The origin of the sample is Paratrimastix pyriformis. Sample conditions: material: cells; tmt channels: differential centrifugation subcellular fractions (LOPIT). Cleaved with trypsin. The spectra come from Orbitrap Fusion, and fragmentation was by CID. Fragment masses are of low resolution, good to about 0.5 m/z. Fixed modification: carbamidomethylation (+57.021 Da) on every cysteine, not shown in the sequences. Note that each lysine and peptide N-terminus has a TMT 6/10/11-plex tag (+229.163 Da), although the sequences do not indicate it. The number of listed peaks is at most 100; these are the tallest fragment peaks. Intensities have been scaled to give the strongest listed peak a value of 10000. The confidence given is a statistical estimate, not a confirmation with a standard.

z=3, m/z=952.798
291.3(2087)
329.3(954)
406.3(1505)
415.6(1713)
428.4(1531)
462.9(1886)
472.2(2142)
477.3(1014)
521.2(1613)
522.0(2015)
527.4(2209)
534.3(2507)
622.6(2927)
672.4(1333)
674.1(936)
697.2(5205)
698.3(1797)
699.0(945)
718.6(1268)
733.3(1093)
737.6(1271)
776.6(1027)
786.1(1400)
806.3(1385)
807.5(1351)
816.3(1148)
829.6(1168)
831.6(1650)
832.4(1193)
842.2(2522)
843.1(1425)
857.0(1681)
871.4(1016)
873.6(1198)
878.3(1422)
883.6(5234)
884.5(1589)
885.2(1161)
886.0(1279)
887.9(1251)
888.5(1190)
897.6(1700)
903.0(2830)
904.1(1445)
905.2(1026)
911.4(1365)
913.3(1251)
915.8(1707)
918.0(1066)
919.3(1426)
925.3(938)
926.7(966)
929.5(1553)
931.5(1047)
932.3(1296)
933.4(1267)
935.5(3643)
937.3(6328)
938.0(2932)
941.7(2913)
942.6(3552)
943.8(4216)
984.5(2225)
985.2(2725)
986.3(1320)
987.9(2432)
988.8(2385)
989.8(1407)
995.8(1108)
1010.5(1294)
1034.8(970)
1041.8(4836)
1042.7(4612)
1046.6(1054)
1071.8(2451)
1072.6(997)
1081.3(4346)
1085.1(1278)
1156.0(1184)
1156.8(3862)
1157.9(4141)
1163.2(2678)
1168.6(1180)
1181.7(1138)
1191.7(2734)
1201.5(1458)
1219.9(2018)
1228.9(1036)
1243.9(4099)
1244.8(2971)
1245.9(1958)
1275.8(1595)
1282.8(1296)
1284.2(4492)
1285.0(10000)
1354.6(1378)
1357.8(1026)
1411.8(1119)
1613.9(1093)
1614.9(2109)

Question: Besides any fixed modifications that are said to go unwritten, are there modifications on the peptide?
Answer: No.

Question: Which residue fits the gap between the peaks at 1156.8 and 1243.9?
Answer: The gap is 87.1, which matches serine (S), residue mass 87.0.

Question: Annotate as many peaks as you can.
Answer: 291.3: y3, 329.3: b1, 428.4: b2, 477.3: y4, 527.4: b3, 534.3: y5, 697.2: y6, 698.3: y6 isotope, 829.6: b6, 883.6: y8, 884.5: y8 isotope, 937.3: b15++, 942.6: b7, 984.5: y9, 987.9: b16++, 1041.8: b8, 1156.8: b9, 1243.9: b10, 1244.8: b10 isotope, 1613.9: y14

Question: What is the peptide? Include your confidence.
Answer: {"VVVSNTLVDSPCCLVTGEYGWSAN": "almost certain, 99%"}

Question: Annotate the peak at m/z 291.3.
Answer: The signal at m/z 291.3 is annotated y3: the last 3 residues (SAN), charge 1+.